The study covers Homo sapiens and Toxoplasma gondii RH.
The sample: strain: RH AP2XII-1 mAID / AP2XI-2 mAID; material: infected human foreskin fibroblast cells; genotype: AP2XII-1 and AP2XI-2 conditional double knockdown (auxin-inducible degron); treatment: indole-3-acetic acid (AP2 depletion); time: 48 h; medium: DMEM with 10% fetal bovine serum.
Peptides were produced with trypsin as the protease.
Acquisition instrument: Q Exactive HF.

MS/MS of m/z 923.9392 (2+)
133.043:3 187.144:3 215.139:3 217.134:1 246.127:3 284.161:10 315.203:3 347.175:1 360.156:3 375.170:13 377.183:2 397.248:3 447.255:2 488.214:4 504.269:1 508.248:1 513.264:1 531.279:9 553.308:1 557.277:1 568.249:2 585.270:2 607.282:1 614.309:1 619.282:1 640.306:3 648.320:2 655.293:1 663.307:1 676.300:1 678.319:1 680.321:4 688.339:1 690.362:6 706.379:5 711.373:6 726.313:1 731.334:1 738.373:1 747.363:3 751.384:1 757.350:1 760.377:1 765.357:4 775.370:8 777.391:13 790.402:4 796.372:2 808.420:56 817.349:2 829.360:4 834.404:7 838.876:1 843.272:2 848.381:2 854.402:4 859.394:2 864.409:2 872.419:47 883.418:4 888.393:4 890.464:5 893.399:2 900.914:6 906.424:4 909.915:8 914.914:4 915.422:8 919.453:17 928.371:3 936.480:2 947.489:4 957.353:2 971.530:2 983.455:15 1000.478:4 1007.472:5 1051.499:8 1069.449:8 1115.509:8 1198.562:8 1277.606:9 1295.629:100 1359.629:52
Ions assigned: imm(C(cam)) at 133.04, a2 at 187.14, b2 at 215.14, a3 at 347.18, internal PFD at 360.16, b3 at 375.17, internal PFDQ at 488.21, y5-H2O at 513.26, y5 at 531.28, internal PPM[Oxidation]PE at 568.25, internal PFDQP at 585.27, y12-CH4SO 2+ at 648.32, y6 at 678.32, y12 2+ at 680.32, y7-CH4SO at 711.37, y7-H2O at 757.35, y7 at 775.37, y8-CH4SO at 808.42, y8-H2O at 854.40, y15-H2O 2+ at 864.41, y8 at 872.42, p-NH3 2+ at 915.42, y9-CH4SO at 936.48, y9-NH3 at 983.46, y9 at 1000.48, y10 at 1115.51, y12-CH4SO at 1295.63, y12 at 1359.63
Likeliest peptide: TLC[Carbamidomethyl]IPFDQPPM[Oxidation]PEGTK
ID confidence: 99%
Modified residues: carbamidomethylation on C3 and oxidation on M11; Theoretical neutral mass: 1845.8641 Da; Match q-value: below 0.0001; Observed mass: 1845.864 Da